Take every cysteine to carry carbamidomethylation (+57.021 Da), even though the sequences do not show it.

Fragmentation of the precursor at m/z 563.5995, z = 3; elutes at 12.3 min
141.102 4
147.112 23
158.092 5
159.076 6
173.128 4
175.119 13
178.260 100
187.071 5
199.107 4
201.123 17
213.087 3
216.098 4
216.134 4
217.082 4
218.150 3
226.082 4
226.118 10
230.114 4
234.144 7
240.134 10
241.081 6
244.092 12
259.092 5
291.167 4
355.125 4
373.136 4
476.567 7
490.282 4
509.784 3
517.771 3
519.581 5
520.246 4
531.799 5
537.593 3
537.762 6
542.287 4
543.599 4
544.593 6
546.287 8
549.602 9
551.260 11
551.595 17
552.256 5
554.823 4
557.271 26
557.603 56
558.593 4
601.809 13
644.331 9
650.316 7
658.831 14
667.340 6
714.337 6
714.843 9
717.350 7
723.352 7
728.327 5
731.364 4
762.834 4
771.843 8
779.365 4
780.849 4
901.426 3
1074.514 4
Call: GGEENKENERPSAGSK
Match probability: 0.99
Next best: nothing close
Mods: none
Chemical formula: C66H109N23O29
Monoisotopic mass: 1687.7762 Da
Precursor mass error: +0.3 ppm
Bond coverage: 9 of 15
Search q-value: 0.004
From protein: Signal recognition particle subunit SRP68 (SRP68, Q9UHB9)
Annotation:
147.112 y1
216.098 a3
216.134 y2-H2O
226.082 b3-H2O
234.144 y2
244.092 b3
291.167 y3
355.125 b4-H2O
373.136 b4
537.762 y10++
544.593 y15+++
546.287 y6
601.809 y11++
650.316 y12-NH3++
658.831 y12++
714.843 y13-NH3++
723.352 y13++
728.327 b14++
762.834 b15-H2O++
771.843 b15++
779.365 y14-NH3++
1074.514 y10

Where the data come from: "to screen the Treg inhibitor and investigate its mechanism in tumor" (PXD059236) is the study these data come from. Sample organism: Homo sapiens. Conditions of this sample: strain: HEK293T expressing RUNX1-Clu-Myc; genotype: overexpression of RUNX1-Clu-Myc; treatment: MG132 then Lanatoside C; dose: MG132 5 µM; time: MG132 1 h, then Lanatoside C 6 h. Enzymatic digestion was performed using trypsin. Instrument = Orbitrap Fusion Lumos; fragmentation = HCD.